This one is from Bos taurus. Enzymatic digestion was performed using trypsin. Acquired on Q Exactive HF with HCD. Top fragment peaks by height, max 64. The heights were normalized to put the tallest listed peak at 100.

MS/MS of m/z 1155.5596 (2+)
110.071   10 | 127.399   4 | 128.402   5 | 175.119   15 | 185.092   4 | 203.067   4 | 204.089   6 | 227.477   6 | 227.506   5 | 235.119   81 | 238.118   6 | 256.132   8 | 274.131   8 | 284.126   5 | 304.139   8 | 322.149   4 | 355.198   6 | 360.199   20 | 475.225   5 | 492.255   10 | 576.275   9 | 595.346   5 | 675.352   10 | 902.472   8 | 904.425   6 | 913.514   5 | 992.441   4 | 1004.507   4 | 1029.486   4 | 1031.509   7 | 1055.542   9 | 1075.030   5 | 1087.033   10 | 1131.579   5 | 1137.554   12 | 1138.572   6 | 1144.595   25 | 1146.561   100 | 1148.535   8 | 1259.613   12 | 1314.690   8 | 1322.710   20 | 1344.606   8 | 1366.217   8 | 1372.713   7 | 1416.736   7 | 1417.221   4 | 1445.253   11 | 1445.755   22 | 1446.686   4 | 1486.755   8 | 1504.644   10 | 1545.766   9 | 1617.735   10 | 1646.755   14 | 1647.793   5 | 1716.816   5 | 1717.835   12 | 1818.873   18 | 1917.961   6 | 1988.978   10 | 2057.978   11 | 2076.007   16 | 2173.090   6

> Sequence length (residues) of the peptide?
Its length is 21 residues.

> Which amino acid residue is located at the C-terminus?
That is arginine (R).

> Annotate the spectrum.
[(110.071, "immonium H"), (175.119, "y1"), (185.092, "internal PS"), (235.119, "b2"), (238.118, "internal PSA-H2O"), (256.132, "internal PSA"), (304.139, "b3-H2O"), (322.149, "b3"), (355.198, "internal PSAV"), (360.199, "y3"), (475.225, "y4"), (492.255, "b5"), (576.275, "y5"), (675.352, "y6"), (902.472, "y8"), (1029.486, "y19-H2O 2+"), (1031.509, "y9"), (1087.033, "y20 2+"), (1144.595, "y10"), (1146.561, "precursor-H2O 2+"), (1148.535, "b11-H2O"), (1259.613, "y11"), (1372.713, "y12"), (1486.755, "y13"), (1646.755, "y14"), (1716.816, "b16-H2O"), (1717.835, "y15"), (1818.873, "y16"), (1917.961, "y17"), (1988.978, "y18"), (2057.978, "y19-H2O"), (2076.007, "y19"), (2173.090, "y20")]

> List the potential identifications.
{"HPSAVTAC(cam)NLDLENLVTDANR": 0.99}

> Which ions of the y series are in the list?
y1, y3, y4, y5, y6, y8, y9, y10, y11, y12, y13, y14, y15, y16, y17, y18, y19 and y20.

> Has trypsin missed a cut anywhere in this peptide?
Zero missed sites.

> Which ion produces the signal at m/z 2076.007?
Assignment for m/z 2076.007: y19, i.e. the last 19 residues (SAVTACNLDLENLVTDANR), charge 1+.

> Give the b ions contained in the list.
b2, b3 and b5.